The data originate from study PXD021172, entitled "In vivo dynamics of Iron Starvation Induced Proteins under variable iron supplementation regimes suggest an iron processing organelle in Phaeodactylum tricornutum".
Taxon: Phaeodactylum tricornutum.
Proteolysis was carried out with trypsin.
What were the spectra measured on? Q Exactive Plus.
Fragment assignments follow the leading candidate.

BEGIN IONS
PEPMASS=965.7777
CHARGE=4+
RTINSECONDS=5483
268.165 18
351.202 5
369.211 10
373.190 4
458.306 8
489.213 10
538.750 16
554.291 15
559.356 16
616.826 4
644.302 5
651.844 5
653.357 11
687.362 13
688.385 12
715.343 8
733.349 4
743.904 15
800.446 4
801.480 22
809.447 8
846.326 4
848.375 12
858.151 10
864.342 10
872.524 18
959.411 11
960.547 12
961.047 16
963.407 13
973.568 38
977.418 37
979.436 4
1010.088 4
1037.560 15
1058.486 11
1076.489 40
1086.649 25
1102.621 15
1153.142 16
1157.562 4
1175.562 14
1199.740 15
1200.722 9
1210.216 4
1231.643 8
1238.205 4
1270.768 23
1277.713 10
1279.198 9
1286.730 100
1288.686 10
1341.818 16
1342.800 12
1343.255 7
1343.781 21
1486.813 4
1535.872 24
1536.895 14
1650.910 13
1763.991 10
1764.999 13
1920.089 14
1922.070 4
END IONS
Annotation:
ion	m/z
y4	458.306
y5 +T	559.356
y6 +E	688.385
y7 +L	801.480
y8 +A	872.524
y9 +T	973.568
y10 +I	1086.649
y11 +L	1199.740
y12 +A	1270.768
y13 +A	1341.818
y15 +GH	1535.872
y16 +D	1650.910
y17 +L	1763.991
y19 +GV	1920.089
y19^2	960.547
y20^2 +V	1010.088
y22^2 +GQ	1102.621
y23^2 +T	1153.142
y25^2 +GL	1238.205
y26^2 +P	1286.730
y26^3	858.151
y27^2 +L	1343.255
b3 +VIC(cam)	373.190
b7	733.349
b8 +D	848.375
b9 +E	977.418
b10 +V	1076.489
b11 +V	1175.562
y26-18^2	1277.713
b6-18	644.302
b7-18	715.343
b9-18	959.411
b10-18	1058.486
b11-18	1157.562
internal LPG	268.165
internal PGLT	369.211
internal PGLTGQ	554.291
y19^2 13C	961.047
y17 13C	1764.999
Assignment: VIC(cam)STTADEVVLPGLTGQVGVLDGHAALITALETGLLR (99%)
Calculated mass: 3859.0765 Da
Mass error: +1.3 ppm
Protein: ATP synthase epsilon chain, chloroplastic (atpE, A0T0D1)
Taxon: Phaeodactylum tricornutum